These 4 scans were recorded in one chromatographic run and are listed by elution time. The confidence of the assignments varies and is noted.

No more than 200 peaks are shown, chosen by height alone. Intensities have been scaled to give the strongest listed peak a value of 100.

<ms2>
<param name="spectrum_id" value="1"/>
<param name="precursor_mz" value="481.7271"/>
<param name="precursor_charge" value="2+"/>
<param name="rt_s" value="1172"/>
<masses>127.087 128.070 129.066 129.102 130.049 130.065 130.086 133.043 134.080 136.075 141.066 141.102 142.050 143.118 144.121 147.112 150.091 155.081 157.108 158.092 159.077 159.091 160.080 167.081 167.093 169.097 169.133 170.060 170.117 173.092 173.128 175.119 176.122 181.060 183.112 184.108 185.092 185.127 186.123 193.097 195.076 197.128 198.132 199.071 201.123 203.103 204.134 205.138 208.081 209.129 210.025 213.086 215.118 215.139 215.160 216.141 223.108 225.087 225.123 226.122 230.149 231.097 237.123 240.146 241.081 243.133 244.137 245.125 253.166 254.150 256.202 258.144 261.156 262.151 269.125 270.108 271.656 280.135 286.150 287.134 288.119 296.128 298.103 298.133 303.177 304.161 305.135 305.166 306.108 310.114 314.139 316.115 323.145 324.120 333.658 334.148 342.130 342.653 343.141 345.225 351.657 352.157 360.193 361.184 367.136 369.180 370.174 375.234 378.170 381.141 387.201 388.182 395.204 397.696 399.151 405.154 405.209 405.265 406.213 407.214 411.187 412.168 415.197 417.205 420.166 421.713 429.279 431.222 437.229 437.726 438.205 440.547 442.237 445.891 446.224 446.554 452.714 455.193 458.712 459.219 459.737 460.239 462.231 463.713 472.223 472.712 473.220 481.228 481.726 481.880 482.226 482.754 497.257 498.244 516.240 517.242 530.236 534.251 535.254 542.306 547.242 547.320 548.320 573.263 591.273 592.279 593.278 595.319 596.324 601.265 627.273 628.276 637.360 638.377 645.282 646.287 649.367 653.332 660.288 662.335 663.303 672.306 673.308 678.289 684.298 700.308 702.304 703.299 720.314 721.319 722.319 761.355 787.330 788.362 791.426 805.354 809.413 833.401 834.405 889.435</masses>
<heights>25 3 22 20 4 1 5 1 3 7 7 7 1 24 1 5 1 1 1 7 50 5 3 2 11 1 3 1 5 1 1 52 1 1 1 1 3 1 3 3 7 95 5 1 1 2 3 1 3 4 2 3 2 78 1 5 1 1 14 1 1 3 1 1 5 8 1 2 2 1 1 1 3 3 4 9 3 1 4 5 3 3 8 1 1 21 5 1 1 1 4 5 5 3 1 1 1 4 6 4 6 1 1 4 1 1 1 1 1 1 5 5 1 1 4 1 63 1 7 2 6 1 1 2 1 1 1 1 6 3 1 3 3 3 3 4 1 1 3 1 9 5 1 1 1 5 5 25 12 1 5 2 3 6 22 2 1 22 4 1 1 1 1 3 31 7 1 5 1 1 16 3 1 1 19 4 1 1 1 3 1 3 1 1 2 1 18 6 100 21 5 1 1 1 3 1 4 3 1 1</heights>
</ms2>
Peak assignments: y1 at 175.119; y2 at 304.161; y3 at 405.209; y4 at 534.251; y5 at 720.314; y6 at 833.401; y6(2+) at 417.205; b2 at 243.133; y1-H2O at 157.108; y1-NH3 at 158.092; y2-H2O at 286.150; y2-NH3 at 287.134; y3-H2O at 387.201; y3-NH3 at 388.182; y4-H2O at 516.240; y5-H2O at 702.304; y5-H2O(2+) at 351.657; b2-H2O at 225.123; b3-H2O at 411.187; a2 at 215.139; precursor(2+) at 481.726; internal ET-CO at 203.103; internal ET-H2O at 213.086; internal ET at 231.097; internal E(+57.02)E-CO at 288.119; internal E(+57.02)E-H2O at 298.103; internal E(+57.02)E at 316.115; y1+i at 176.122; a2+i at 216.141; b2+i at 244.137; y2+i at 305.166; y5-H2O(2+)+i at 352.157; y3+i at 406.213; y3+2i at 407.214; precursor(2+)+i at 482.226; y4-H2O+i at 517.242; y4+i at 535.254; y5+i at 721.319; y5+2i at 722.319; y6+i at 834.405
Putative IDs:
* EIE(+57.02)ETER: 0.70
* EIEE(+57.02)TER: 0.05
The site of the modification is ambiguous.

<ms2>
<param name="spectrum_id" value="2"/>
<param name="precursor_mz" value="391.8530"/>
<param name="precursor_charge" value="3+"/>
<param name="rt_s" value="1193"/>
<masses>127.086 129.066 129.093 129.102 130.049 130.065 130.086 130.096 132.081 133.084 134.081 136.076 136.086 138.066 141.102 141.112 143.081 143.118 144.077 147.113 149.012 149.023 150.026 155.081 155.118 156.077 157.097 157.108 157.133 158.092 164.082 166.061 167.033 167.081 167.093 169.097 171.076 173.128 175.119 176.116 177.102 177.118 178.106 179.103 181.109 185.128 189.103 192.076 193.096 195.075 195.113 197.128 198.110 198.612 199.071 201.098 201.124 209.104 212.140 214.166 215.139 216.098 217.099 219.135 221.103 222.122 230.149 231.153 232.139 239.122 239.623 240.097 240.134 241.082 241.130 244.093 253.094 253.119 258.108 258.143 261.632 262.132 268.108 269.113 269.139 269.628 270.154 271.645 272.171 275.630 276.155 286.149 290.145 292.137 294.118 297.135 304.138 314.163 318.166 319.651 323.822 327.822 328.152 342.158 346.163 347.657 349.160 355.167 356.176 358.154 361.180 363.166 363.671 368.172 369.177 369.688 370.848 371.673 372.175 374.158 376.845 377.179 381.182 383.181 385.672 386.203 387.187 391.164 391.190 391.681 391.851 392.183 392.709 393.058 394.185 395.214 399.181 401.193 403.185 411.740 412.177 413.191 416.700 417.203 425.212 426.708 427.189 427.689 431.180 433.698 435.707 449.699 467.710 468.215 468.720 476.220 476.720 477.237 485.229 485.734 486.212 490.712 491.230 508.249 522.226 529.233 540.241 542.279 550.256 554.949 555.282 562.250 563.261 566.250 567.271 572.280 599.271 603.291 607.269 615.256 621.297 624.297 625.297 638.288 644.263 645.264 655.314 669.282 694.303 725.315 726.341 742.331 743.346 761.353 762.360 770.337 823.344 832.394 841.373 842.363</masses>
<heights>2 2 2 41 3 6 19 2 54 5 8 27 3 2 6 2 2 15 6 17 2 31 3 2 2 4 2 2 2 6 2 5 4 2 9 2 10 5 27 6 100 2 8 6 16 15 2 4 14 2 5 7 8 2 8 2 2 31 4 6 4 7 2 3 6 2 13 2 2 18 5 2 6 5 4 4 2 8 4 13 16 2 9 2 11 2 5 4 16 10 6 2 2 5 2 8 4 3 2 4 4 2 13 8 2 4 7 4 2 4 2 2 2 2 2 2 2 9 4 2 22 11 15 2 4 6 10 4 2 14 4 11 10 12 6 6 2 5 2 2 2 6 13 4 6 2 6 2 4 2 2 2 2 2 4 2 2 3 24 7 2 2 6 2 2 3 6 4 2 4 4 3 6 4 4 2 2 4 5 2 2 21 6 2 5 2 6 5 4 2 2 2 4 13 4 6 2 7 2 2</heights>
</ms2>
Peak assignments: nothing assigned
Putative IDs: no reliable match

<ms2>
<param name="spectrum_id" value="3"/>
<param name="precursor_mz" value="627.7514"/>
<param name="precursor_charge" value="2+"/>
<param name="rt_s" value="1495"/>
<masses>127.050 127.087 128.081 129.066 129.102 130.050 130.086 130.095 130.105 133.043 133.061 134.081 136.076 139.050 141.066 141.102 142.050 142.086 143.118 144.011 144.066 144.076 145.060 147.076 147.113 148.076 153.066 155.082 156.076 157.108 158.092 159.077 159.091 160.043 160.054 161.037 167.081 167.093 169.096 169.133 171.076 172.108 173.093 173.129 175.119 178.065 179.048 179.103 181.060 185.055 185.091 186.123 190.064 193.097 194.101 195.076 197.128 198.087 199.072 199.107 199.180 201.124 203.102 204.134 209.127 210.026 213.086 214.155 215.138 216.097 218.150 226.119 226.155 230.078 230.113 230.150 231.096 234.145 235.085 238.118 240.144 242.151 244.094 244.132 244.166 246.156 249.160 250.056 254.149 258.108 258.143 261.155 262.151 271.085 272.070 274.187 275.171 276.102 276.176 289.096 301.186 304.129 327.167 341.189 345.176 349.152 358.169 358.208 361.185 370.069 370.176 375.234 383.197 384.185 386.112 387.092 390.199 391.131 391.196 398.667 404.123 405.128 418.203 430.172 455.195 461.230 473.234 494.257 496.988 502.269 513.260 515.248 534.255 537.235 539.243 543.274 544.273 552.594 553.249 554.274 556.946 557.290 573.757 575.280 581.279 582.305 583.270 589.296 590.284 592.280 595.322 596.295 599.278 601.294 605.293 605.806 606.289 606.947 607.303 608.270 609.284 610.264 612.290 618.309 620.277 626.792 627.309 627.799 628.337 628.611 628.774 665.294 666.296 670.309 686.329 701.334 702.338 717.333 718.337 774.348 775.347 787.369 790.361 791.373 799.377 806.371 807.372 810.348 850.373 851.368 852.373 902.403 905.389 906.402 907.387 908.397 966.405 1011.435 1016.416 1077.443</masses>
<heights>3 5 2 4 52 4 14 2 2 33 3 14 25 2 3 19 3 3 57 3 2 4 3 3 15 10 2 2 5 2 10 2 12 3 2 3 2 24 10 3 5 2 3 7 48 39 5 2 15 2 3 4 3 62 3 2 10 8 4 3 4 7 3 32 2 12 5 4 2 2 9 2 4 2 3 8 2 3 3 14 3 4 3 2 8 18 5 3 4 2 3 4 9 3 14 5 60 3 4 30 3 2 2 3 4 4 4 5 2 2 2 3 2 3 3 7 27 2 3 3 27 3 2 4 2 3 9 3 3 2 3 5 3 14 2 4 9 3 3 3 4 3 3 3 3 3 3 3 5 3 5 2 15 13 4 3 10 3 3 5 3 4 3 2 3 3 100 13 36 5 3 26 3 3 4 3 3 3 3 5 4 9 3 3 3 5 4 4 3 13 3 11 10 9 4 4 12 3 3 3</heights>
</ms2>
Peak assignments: y1 at 147.113; y2 at 218.150; y3 at 390.199; y4 at 537.235; y5 at 608.270; y6 at 665.294; y7 at 851.368; y8 at 966.405; b2 at 289.096; b3 at 404.123; y1-H2O at 129.102; y1-NH3 at 130.086; y2-NH3 at 201.124; y4-CH4SO at 473.234; y5-CH4SO at 544.273; y6-CH4SO at 601.294; y7-CH4SO at 787.369; y8-CH4SO at 902.403; y9-NH3 at 1077.443; b2-H2O at 271.085; b2-NH3 at 272.070; b3-H2O at 386.112; b3-NH3 at 387.092; a1 at 133.043; internal GAM(+15.99) at 276.102; internal AM(+15.99)D(+57.02) at 391.131; internal QDW at 430.172; W immonium at 159.091; b3+i at 405.128; y6+i at 666.296; y7+i at 852.373
Putative IDs:
* C(+57.02)QDWGAM(+15.99)D(+57.02)AK: 0.75

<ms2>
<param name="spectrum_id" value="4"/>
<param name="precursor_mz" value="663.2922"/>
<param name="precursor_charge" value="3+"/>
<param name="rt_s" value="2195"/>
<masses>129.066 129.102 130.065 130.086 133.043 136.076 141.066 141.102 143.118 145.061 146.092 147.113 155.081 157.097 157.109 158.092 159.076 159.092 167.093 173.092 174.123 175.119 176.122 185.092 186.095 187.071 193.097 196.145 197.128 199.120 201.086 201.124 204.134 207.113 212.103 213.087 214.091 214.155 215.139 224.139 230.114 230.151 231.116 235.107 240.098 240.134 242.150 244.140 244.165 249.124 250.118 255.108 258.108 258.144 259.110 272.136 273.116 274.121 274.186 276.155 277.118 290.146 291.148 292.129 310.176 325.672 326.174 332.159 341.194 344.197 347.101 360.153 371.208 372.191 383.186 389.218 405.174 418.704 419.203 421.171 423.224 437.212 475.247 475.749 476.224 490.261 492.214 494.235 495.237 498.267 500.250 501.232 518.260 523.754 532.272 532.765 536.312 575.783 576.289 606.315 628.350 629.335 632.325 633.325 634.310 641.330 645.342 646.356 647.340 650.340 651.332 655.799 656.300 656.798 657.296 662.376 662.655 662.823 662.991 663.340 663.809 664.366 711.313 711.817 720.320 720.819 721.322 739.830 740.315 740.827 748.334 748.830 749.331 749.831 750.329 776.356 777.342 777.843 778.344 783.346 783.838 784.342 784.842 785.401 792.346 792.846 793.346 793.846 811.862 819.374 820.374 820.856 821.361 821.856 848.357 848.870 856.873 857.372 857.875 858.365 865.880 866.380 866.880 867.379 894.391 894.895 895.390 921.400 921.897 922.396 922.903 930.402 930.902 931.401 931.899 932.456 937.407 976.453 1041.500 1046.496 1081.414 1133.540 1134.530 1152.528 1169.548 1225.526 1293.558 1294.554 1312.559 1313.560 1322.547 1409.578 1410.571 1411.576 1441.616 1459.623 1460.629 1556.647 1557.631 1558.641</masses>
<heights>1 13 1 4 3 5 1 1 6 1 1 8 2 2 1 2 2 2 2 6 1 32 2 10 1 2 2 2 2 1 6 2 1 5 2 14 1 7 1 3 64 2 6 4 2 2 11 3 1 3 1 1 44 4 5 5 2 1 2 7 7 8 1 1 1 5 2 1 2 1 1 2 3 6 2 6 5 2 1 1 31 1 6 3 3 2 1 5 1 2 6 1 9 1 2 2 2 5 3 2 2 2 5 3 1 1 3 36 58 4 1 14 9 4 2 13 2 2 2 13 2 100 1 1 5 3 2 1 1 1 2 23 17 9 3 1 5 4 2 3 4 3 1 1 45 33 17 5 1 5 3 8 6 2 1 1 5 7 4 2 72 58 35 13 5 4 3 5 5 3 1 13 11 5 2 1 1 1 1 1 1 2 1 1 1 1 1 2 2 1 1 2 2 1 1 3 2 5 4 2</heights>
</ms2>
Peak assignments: y1 at 175.119; y2 at 290.146; y3 at 437.212; y4 at 494.235; y5 at 650.340; y5(2+) at 325.672; y6(2+) at 383.186; y7(2+) at 418.704; y8(2+) at 475.247; y9(2+) at 532.272; y10(2+) at 575.783; y11(2+) at 655.799; y12(2+) at 720.320; y13(2+) at 748.830; y14(2+) at 792.346; y15(2+) at 865.880; y16(2+) at 930.402; b1 at 129.066; b2 at 258.108; b3 at 405.174; b4 at 492.214; y1-H2O at 157.109; y1-NH3 at 158.092; y2-H2O at 272.136; y2-NH3 at 273.116; y3-H2O at 419.203; y4-H2O at 476.224; y5-H2O at 632.325; y6-NH3 at 748.334; y7-NH3 at 819.374; y8-NH3 at 932.456; y9-NH3 at 1046.496; y9-NH3(2+) at 523.754; y10-NH3 at 1133.540; y11-NH3 at 1293.558; y12-H2O(2+) at 711.313; y13-H2O(2+) at 739.830; y13-NH3(2+) at 740.315; y14-H2O(2+) at 783.346; y14-NH3(2+) at 783.838; y15-H2O(2+) at 856.873; y15-NH3(2+) at 857.372; y16-H2O(2+) at 921.400; b2-H2O at 240.098; a2 at 230.114; internal SG at 145.061; internal GE-CO at 159.076; internal GE at 187.071; internal FS-CO at 207.113; internal FS at 235.107; internal EF-CO at 249.124; internal FSG-H2O at 274.121; internal EF at 277.118; internal FSG at 292.129; internal GEC(+57.02) at 347.101; internal EFSG at 421.171; C(cam) immonium at 133.043; y1+i at 176.122; a2+i at 231.116; b2+i at 259.110; y2+i at 291.148; y5(2+)+i at 326.174; y8(2+)+i at 475.749; y4+i at 495.237; y10(2+)+i at 576.289; y5-H2O+i at 633.325; y11(2+)+i at 656.300; y11(2+)+2i at 656.798; y11(2+)+3i at 657.296; y12-H2O(2+)+i at 711.817; y12(2+)+i at 720.819; y12(2+)+2i at 721.322; y13(2+)+i at 749.331; y13(2+)+2i at 749.831; y13(2+)+3i at 750.329; y14-NH3(2+)+i at 784.342; y14-NH3(2+)+2i at 784.842; y14(2+)+i at 792.846; y14(2+)+2i at 793.346; y14(2+)+3i at 793.846; y7-NH3+i at 820.374; y15-NH3(2+)+i at 857.875; y15(2+)+i at 866.380; y15(2+)+2i at 866.880; y15(2+)+3i at 867.379; y16-H2O(2+)+i at 921.897; y16-H2O(2+)+2i at 922.396; y16-H2O(2+)+3i at 922.903; y16(2+)+i at 930.902; y16(2+)+2i at 931.401; y16(2+)+3i at 931.899; y11-NH3+i at 1294.554
Putative IDs:
* (+57.02)-AEFSGEC(+57.02)SNLADRGFDR: 0.85

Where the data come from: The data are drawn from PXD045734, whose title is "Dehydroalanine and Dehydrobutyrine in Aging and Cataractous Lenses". Source organism: Homo sapiens. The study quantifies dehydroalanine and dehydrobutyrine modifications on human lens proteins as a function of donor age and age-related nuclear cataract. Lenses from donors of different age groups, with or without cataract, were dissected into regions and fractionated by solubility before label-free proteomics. Experimental condition: material: lens fiber cells; extract: urea-insoluble fraction; lens region: inner nucleus. The protease used was trypsin. Which instrument and fragmentation? Q Exactive and HCD.